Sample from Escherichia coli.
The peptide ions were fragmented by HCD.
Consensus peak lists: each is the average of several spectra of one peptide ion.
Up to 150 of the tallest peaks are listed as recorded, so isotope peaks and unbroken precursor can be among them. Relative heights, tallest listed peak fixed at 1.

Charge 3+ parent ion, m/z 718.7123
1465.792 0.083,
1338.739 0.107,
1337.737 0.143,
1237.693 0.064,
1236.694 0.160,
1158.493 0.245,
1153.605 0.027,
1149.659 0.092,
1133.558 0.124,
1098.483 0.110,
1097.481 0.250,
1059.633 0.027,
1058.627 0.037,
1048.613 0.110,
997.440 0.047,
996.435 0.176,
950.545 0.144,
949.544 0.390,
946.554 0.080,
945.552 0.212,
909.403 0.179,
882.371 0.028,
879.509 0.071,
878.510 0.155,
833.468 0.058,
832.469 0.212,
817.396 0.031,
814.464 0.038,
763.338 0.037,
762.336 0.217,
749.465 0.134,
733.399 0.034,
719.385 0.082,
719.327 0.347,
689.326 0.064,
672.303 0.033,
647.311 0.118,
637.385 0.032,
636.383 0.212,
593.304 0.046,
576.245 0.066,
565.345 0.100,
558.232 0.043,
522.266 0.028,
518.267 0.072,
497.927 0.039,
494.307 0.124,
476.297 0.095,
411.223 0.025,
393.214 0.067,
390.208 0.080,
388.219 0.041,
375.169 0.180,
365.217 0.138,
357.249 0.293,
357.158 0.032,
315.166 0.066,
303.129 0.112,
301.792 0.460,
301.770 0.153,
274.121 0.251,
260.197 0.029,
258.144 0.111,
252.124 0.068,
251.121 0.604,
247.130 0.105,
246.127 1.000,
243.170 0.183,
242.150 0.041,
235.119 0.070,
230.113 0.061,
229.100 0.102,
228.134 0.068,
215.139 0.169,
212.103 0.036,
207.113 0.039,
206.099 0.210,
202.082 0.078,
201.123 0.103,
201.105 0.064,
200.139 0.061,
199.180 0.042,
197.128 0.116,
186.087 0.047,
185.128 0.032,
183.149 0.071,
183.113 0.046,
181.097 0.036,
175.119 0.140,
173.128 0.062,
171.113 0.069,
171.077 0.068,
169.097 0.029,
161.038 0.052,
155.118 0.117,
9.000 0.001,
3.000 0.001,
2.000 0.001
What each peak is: y2+ = 260.20 | y3+ = 357.25 | y4+ = 494.31 | y5+ = 565.35 | y6+ = 636.38 | y7+ = 749.47 | y8+ = 878.51 | y9+ = 949.54 | y10+ = 1048.61 | y11+ = 1149.66 | y12+ = 1236.69 | y13+ = 1337.74 | y14+ = 1465.79 | y14++ = 733.40 | b2+ = 274.12 | b3+ = 375.17 | b5+ = 576.25 | b6+ = 689.33 | y2-NH3+ = 243.17 | y4-H2O+ = 476.30 | b3-H2O+ = 357.16 | b5-H2O+ = 558.23 | b6-NH3+ = 672.30 | a2+ = 246.13 | TSN internal = 303.13 | SNI internal = 315.17 | a2+ iso1 = 247.13 | y6+ iso1 = 637.39 | y8+ iso1 = 879.51 | y9+ iso1 = 950.55 | y12+ iso1 = 1237.69 | y13+ iso1 = 1338.74
Best candidate: C[Carbamidomethyl]LTSNIQTSTVAELAAHPLK
Probability correct: 0.99
Alternative assignments: nothing close
Modified residues: carbamidomethylation on C1; Formula: C92H156N26O31S; Calculated mass: 2153.1151 Da; Intensity explained: 41%; Bond coverage: 16 of 19; Taxon: Escherichia coli; Order taken from the database: C1-L2, S4-N5, L19-K20